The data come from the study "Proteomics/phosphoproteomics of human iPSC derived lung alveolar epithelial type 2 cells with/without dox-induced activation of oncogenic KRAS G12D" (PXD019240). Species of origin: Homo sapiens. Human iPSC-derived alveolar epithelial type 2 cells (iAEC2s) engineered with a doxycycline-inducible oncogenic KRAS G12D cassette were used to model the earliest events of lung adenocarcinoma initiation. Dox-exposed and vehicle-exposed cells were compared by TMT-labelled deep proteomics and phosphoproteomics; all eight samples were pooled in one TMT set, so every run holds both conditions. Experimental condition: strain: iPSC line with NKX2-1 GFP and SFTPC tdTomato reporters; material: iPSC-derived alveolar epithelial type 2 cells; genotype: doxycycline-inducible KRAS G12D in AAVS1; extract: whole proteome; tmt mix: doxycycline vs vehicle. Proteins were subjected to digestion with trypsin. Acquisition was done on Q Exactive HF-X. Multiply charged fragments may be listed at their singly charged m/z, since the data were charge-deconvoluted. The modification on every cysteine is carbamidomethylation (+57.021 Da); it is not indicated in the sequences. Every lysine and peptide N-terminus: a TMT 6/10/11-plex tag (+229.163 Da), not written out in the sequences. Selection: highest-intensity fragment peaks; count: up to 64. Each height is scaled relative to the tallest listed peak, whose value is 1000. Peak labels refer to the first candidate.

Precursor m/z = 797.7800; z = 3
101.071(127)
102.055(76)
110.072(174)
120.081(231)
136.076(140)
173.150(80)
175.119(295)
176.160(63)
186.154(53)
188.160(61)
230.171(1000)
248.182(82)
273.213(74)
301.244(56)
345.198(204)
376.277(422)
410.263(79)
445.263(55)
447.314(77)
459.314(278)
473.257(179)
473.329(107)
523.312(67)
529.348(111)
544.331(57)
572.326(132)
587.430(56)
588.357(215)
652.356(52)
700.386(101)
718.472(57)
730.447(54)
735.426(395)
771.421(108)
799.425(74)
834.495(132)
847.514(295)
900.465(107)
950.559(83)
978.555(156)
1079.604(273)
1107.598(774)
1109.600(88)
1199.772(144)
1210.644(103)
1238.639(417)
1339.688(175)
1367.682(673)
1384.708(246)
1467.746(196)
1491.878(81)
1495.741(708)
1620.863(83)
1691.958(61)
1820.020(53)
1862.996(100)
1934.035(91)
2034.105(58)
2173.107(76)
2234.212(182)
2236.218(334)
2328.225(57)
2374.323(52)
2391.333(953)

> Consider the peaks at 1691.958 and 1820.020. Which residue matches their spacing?
Taking the difference yields 128.062, in agreement with glutamine (Q), residue mass 128.059.

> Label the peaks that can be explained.
intact tag (230.17); precursor (2391.33); y1 (175.12); b1 (345.20); b2 (473.26); y9 (1199.77); imm(Y) (136.08); b3 (572.33); imm(Q) (101.07); y5 (529.35); b5 (771.42); b6 (900.47); b4 (700.39); b12 (1863.00); b13 (1934.04); b10 (1620.86); y11 (1491.88); imm(E) (102.06); y13 (1691.96); a3 (544.33); a2 (445.26); y14 (1820.02)

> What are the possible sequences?
DQVQAEYEAKLEAVALR - high

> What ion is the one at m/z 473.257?
The ion at m/z 473.257 is b2, corresponding to the first 2 residues (DQ), charge 1+.

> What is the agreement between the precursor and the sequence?
Calculated m/z: 797.7810; error: -1.2 ppm.

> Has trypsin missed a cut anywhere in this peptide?
1 altogether: after K10.

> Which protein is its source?
Sorting nexin-30 (SNX30, Q5VWJ9), residues 345 to 361.